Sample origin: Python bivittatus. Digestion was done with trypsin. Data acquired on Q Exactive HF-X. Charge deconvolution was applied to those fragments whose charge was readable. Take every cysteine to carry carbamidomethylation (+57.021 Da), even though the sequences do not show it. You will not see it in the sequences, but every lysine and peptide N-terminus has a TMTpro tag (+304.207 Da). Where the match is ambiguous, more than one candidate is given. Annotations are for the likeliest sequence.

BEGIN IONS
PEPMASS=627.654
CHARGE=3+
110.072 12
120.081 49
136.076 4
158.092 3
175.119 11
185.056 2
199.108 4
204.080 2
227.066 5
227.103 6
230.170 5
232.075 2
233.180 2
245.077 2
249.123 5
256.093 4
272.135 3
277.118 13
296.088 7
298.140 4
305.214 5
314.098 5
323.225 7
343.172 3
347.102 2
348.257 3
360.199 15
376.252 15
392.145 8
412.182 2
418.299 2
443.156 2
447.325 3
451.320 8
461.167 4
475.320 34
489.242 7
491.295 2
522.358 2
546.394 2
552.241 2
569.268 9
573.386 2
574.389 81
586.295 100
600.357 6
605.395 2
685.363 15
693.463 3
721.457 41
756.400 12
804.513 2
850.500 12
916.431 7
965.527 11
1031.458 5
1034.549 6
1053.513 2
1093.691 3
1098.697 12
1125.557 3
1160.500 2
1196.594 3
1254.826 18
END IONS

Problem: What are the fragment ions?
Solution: y1 175.119; y3 360.199; y4 489.242; y5 586.295; y6 685.363; y7 756.400; y8 916.431; y9 1031.458; y10 1160.500; b1 376.252; b2 475.320; b3 574.389; b4 721.457; b5 850.500; b6 965.527; b7 1125.557; b8 1196.594; y1-NH3 158.092; y2-NH3 272.135; y3-NH3 343.172; y5-NH3 569.268; a1 348.257; a2 447.325; a3 546.394; a4 693.463; internal PE-CO 199.108; internal CA-CO 204.080; internal ED-H2O 227.066; internal PE 227.103; internal CA 232.075; internal ED 245.077; internal FE-CO 249.123; internal FE 277.118; internal PEA 298.140; internal DCA 347.102; internal FED 392.145; internal PEAN 412.182; Imm-F 120.081; whole tag 305.214

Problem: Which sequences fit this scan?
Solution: AVVFEDCAVPEANR
Assignment confidence: 0.99

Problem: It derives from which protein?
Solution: Isobutyryl-CoA dehydrogenase, mitochondrial (ACAD8, A0A9F2NC77), residues 241 to 254.

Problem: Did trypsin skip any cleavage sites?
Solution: No missed sites.

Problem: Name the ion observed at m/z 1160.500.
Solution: Peak m/z 1160.500 -> y10: the last 10 residues (EDCAVPEANR), charge 1+.